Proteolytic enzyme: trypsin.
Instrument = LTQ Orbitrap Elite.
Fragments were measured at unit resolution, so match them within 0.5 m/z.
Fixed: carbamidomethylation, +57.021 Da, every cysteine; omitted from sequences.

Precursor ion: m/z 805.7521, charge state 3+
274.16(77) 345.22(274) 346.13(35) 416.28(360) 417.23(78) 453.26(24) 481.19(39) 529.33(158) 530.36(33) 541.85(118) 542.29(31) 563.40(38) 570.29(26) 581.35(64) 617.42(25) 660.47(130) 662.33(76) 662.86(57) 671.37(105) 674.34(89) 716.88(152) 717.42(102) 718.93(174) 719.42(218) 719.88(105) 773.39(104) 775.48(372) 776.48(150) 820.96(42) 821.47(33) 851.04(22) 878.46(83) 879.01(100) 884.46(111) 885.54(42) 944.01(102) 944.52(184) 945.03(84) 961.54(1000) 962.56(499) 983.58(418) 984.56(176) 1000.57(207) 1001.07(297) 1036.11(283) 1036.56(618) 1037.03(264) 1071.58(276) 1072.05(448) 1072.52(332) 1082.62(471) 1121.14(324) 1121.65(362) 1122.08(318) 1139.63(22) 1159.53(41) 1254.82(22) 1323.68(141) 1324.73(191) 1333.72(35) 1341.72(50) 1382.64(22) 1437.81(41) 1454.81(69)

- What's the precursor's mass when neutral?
  From (m/z − 1.00728) × 3 we get 2414.234 Da.

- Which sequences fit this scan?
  {"LGAPIETAMVVGDSIWDMLAAVR": "99%"}

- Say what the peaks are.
  961.54 y(8), 962.56 y(8) isotope, 1082.62 b(11), 983.58 b(10), 775.48 y(7), 416.28 y(4), 1121.14 b(22)++, 1036.11 b(20)++, 1071.58 b(21)++, 345.22 y(3), 1000.57 b(19)++, 984.56 b(10) isotope, 718.93 b(15)-H2O++, 529.33 y(5), 716.88 y(13)++, 776.48 y(7) isotope, 1323.68 b(14)-H2O, 660.47 y(6), 541.85 b(11)++, 884.46 b(9), 671.37 b(14)++, 944.01 b(18)++, 878.46 b(17)++, 417.23 y(4) isotope, 274.16 y(2), 662.33 b(14)-H2O++, 1454.81 b(15), 581.35 b(6), 1341.72 b(14), 885.54 b(9) isotope, 820.96 b(16)++, 481.19 y(8)++, 563.40 b(6)-H2O, 1333.72 y(12), 530.36 y(5) isotope, 570.29 b(12)++, 1254.82 b(13), 1139.63 b(12)